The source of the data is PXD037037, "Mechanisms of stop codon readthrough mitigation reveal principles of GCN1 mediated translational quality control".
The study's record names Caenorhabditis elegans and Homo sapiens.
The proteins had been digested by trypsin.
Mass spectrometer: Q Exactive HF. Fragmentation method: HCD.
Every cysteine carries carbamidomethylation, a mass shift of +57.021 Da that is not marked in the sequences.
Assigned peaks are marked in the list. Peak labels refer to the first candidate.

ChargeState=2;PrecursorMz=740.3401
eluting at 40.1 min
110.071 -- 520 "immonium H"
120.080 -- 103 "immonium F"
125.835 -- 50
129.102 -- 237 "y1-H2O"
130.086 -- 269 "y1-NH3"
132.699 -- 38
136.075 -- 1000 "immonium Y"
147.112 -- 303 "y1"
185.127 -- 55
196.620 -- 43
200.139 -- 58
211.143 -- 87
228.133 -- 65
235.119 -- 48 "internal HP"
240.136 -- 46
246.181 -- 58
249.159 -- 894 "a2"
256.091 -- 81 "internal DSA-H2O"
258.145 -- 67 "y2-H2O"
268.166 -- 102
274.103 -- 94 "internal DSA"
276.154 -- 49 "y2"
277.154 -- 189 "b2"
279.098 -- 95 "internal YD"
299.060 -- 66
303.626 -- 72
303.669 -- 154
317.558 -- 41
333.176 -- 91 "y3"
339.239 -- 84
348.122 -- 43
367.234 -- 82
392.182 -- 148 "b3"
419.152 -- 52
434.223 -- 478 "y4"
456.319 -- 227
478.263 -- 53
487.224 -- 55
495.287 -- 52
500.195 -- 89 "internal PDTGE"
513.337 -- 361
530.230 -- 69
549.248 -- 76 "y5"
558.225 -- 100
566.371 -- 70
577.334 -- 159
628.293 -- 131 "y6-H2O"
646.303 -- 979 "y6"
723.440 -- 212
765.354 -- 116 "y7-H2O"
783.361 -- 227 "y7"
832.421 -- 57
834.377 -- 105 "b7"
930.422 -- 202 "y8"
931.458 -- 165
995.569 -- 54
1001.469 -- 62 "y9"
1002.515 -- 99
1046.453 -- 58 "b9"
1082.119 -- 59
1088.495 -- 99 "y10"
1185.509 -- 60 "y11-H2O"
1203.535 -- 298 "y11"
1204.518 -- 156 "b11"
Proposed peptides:
1) IYDSAFHPDTGEK 65%
2) LYDSAFHPDTGEK 30%